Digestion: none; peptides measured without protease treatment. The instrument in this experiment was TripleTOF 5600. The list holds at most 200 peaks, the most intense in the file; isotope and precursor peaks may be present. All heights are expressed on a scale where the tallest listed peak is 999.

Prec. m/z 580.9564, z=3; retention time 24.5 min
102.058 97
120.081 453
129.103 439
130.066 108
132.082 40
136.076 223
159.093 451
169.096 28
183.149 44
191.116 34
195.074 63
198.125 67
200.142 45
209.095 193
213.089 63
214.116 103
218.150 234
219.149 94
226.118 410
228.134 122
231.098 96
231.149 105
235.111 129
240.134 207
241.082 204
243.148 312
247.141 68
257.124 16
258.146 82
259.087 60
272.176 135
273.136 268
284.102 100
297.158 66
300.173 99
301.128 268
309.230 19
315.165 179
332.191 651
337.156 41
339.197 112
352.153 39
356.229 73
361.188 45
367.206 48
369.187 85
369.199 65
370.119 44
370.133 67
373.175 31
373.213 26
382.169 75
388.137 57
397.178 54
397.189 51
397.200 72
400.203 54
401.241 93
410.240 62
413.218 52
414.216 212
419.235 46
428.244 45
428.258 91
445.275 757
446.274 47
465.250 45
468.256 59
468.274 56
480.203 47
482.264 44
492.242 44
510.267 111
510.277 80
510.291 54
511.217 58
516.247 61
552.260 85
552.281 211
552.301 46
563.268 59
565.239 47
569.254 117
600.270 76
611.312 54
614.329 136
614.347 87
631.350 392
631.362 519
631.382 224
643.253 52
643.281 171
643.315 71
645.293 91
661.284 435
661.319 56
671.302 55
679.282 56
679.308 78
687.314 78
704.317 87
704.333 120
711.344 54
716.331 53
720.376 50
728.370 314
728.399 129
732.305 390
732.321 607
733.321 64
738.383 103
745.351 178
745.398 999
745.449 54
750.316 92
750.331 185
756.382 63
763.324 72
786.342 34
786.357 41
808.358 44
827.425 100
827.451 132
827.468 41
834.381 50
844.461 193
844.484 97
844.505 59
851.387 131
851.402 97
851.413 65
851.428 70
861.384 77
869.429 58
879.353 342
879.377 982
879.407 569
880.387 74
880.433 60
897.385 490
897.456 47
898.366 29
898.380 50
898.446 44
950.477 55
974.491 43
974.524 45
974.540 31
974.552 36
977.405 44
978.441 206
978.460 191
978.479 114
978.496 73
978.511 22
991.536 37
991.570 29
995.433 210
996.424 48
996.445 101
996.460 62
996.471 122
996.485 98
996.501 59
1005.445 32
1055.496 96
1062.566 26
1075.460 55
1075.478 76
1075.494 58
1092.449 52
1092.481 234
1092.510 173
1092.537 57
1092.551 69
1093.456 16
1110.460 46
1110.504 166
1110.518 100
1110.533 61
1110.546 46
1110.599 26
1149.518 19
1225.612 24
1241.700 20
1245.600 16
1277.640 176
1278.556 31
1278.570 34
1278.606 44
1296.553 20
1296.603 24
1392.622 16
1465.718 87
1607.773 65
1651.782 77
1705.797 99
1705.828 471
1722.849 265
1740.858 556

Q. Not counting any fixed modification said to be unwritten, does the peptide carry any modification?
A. No.

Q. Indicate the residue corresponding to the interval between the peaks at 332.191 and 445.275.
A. The observed gap, 113.084, agrees with the residue mass of leucine or isoleucine (L/I), 113.084.

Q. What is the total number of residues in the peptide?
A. 14 residues.

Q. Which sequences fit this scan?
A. EEEKYAFVNWINKA, high

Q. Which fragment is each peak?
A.
- 745.398: y6
- 879.377: b7-H2O
- 445.275: y4
- 332.191: y3
- 732.321: b6-H2O
- 1740.858: precursor
- 631.362: y5
- 897.385: b7
- 120.081: F immonium
- 159.093: W immonium
- 661.284: b5-H2O
- 728.370: y6-NH3
- 273.136: internal NW-CO
- 301.128: internal NW
- 218.150: y2
- 136.076: Y immonium
- 414.216: y7-NH3 2+
- 240.134: internal EK-H2O
- 241.082: b2-H2O
- 844.461: y7
- 978.460: b8-H2O
- 750.331: b6
- 315.165: y3-NH3
- 1092.510: b9-H2O
- 1110.504: b9
- 614.329: y5-NH3
- 827.451: y7-NH3
- 228.134: internal IN
- 996.471: b8
- 510.267: internal KYAF
- 214.116: internal VN
- 231.098: a2
- 219.149: internal FV-CO
- 428.258: y4-NH3
- 1465.718: y12-NH3
- 258.146: internal EK
- 1651.782: b13
- 880.387: b7-H2O isotope
- 356.229: internal INK
- 247.141: internal FV
- 733.321: b6-H2O isotope
- 259.087: b2
- 388.137: b3
- 679.282: b5
- 446.274: y4 isotope
- 361.188: internal FVN
- 370.119: b3-H2O
- 492.242: internal EKYA
- 974.491: y8-NH3
- 991.536: y8
- 1278.570: b10-H2O
- 1062.566: y9
- 1296.603: b10
- 1225.612: y10
- 1392.622: b11-NH3

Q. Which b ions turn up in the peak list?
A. b2, b3, b5, b6, b7, b8, b9, b10 and b13.

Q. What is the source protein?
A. Plastin-2 (LCP1, P13796), residues 120 to 133 (shared; other genes: 1).

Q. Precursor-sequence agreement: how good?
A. m/z (calc) = 580.9579; error = -2.6 ppm.